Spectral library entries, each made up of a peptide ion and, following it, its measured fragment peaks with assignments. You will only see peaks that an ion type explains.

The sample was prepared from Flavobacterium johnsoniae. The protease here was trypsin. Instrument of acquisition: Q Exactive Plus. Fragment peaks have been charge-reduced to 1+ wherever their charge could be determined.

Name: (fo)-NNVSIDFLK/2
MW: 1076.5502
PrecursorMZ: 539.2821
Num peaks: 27
84.081 180 immonium K-NH3
86.097 688 immonium L/I
87.056 313 immonium N
88.040 49 immonium D
120.081 857 immonium F
129.102 327 y1-H2O
130.086 118 y1-NH3
143.045 39 b1
147.113 259 y1
229.093 81 a2
239.077 277 b2-H2O
240.061 169 b2-NH3
257.088 693 b2
260.197 124 y2
316.150 228 int. SID
328.161 125 a3
356.156 93 b3
376.185 107 int. IDF
407.264 191 y3
425.174 39 b4-H2O
426.166 165 b4-NH3
463.219 135 int. SIDF
522.294 186 y4
635.376 182 y5
722.407 999 y6
821.473 128 y7
918.488 38 y8-NH3
Assignment confidence: 85%

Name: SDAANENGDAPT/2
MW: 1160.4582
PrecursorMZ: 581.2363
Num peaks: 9
199.107 54 y2-H2O
203.066 109 b2
217.118 999 y2
244.094 47 int. GDA
274.103 131 b3
288.154 32 y3
345.139 25 b4
459.178 26 b5
588.225 30 b6
Assignment confidence: 99%

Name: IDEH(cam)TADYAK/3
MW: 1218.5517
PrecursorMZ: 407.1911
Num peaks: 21
86.097 999 immonium L/I
101.108 20 immonium K
102.055 21 immonium E
110.072 39 immonium H
129.102 540 y1-H2O
130.086 264 y1-NH3
136.076 540 immonium Y
147.113 525 y1
200.140 40 y2-H2O
201.123 38 a2
218.149 77 y2
381.216 156 y3
431.706 111 y7++
439.158 70 int. DEH(cam)
496.229 59 y8++
540.206 42 int. DEH(cam)T
567.276 21 y5
668.322 99 y6
973.434 72 y8-H2O
1088.463 152 y9-H2O
1106.473 620 y9
Assignment confidence: 85%